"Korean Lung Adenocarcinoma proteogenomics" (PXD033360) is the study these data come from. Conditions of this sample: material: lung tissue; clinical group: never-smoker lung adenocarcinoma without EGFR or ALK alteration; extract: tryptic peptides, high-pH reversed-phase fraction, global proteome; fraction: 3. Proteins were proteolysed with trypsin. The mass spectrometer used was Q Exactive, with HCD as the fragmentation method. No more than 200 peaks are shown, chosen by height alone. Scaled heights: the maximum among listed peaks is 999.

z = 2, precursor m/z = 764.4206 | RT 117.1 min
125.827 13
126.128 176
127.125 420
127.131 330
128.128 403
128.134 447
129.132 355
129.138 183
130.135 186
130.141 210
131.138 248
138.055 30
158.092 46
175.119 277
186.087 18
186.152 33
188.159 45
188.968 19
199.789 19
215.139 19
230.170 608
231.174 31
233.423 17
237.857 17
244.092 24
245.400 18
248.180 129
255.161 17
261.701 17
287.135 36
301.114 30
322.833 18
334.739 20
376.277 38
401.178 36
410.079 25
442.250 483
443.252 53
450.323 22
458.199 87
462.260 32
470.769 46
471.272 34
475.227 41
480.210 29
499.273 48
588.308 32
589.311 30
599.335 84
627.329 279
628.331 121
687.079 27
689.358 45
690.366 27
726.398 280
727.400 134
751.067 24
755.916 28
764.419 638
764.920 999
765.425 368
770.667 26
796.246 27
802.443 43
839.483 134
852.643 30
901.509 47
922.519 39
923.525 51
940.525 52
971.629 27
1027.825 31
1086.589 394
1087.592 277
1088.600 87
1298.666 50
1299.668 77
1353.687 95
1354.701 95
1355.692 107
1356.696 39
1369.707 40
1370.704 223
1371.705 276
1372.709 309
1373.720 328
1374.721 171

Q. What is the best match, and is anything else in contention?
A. (+229.16)-PDGQVITIGNER
Confidence: 99%
Alternative assignments: none

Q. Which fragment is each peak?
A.
mz,ion
175.119,y1
475.227,y4
588.308,y5
689.358,y6
802.443,y7
901.509,y8
1086.589,y10
442.250,b2
499.273,b3
627.329,b4
726.398,b5
839.483,b6
940.525,b7
158.092,y1-NH3
287.135,y2-NH3
401.178,y3-NH3
458.199,y4-NH3
922.519,b7-H2O
599.335,a4
764.419,precursor^2
186.087,int. GQ
215.139,int. IT
244.092,int. NE
301.114,int. DGQ
230.170,whole tag
126.128,tag reporter
127.125,tag reporter
127.131,tag reporter
128.128,tag reporter
128.134,tag reporter
129.132,tag reporter
129.138,tag reporter
130.135,tag reporter
130.141,tag reporter
131.138,tag reporter
231.174,whole tag 13C
443.252,b2 13C
628.331,b4 13C
690.366,y6 13C
727.400,b5 13C
764.920,precursor^2 13C
765.425,precursor^2 13C2
1087.592,y10 13C
1088.600,y10 13C2

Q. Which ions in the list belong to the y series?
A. y1, y4, y5, y6, y7, y8 and y10.

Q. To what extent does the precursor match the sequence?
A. Expected m/z 764.4201; deviation +0.7 ppm.